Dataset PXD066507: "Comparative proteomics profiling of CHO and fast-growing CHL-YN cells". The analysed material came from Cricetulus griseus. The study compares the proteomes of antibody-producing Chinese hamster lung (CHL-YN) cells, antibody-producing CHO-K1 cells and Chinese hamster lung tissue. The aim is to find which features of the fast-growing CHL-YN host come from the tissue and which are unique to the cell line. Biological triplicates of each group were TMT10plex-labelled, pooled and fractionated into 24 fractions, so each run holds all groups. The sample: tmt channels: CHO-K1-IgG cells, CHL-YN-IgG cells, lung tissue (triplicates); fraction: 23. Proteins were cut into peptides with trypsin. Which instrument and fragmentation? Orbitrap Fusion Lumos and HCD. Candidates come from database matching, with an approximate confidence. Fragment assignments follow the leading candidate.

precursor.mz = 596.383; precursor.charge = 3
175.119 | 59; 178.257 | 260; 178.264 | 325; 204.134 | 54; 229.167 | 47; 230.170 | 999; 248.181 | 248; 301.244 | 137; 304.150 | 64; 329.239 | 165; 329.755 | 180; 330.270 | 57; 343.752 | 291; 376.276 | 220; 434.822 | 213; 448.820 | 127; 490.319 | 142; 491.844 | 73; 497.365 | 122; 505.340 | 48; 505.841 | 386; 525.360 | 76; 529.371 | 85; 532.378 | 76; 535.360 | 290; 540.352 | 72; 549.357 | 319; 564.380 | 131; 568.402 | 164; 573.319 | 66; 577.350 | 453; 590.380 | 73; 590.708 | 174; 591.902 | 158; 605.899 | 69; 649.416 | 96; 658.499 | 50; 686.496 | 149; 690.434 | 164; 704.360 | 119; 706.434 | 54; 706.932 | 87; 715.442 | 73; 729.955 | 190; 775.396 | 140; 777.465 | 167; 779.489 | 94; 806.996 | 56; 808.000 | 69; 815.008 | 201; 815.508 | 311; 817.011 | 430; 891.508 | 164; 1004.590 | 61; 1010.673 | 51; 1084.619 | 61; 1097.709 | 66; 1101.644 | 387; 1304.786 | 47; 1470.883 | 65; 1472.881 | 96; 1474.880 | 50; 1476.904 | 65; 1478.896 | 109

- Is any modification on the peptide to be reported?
  Yes, the peptide is modified: a TMT 6/10/11-plex tag on the N-terminus, a TMT 6/10/11-plex tag on K2 and a TMT 6/10/11-plex tag on K10.

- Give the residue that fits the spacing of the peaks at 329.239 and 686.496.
  A residue mass of 357.258, that of lysine (K) with a TMT 6/10/11-plex tag, matches the observed gap of 357.257.

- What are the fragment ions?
  * 230.170 = tag ion
* 577.350 = y(3)
* 1101.644 = y(8)
* 505.841 = b(5) 2+
* 549.357 = b(6) 2+
* 343.752 = b(2) 2+
* 376.276 = y(1)
* 729.955 = y(9) 2+
* 590.708 = prec-NH3 3+
* 777.465 = y(5)
* 329.239 = b(1)
* 568.402 = internal K[TMT6plex]PL
* 891.508 = y(6)
* 690.434 = y(4)
* 686.496 = b(2)
* 490.319 = y(2)
* 301.244 = a(1)
* 448.820 = b(4) 2+
* 649.416 = b(8) 2+
* 706.932 = b(9) 2+ iso1
* 590.380 = prec-H2O 3+
* 540.352 = b(6)-H2O 2+
* 605.899 = b(7) 2+
* 1097.709 = b(6)
* 1004.590 = y(7)
* 1084.619 = y(8)-NH3
* 706.434 = b(9) 2+
* 1010.673 = b(5)
* 658.499 = a(2)

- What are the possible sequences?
  * [TMT6plex]-VK[TMT6plex]PLNSLSNK[TMT6plex] - 0.99

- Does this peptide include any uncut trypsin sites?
  None were missed.